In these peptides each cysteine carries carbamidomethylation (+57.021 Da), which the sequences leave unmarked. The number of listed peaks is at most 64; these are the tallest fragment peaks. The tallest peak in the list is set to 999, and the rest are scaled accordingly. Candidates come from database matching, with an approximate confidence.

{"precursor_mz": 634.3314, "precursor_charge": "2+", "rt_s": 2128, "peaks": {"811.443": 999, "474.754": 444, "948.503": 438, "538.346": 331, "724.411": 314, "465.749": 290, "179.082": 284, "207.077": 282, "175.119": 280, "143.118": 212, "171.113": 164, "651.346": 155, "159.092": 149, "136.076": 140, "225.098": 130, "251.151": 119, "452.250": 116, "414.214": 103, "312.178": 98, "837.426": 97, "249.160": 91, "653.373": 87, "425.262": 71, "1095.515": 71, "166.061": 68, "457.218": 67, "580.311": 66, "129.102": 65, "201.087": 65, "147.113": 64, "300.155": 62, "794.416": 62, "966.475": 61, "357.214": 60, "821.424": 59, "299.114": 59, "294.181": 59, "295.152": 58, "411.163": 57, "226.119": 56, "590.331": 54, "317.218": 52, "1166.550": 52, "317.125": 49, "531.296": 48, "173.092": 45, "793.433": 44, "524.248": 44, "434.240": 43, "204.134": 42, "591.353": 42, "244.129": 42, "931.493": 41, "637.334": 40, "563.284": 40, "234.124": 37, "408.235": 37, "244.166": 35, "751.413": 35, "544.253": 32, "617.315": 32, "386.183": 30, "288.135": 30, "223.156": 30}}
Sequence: [Carbamyl]-YIHSADIIHR [confident]
PTMs: carbamylation on the N-terminus | Chemical formula: C56H86N18O16 | Monoisotopic mass: 1266.6469 Da | Intensity explained: 65% | Cleavages seen: 9 of 9 | Protein: Mitogen-activated protein kinase 14 (MAPK14, Q16539) | Organism: Homo sapiens | Residues whose order the peaks leave open: none
Assigned peaks: 175.119 = y1; 312.178 = y2; 425.262 = y3; 538.346 = y4; 653.373 = y5; 724.411 = y6; 811.443 = y7; 948.503 = y8; 474.754 = y8^2+; 531.296 = y9^2+; 207.077 = b1; 457.218 = b3; 544.253 = b4; 295.152 = y2-17; 408.235 = y3-17; 793.433 = y7-18; 794.416 = y7-17; 465.749 = y8-18^2+; 179.082 = a1; 223.156 = internal IH-28; 225.098 = internal HS; 251.151 = internal IH; 300.155 = internal ADI; 411.163 = internal HSAD; 136.076 = imm Y

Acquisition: Sample from Homo sapiens. Experimental condition: clinical group: histologically normal; time: adult; material: monocytes; extract: basic reversed-phase peptide fractionation; method: basic reversed-phase fractionation, LTQ Orbitrap Elite; fraction: 07. Digestion enzyme: trypsin. The data were collected using HCD fragmentation.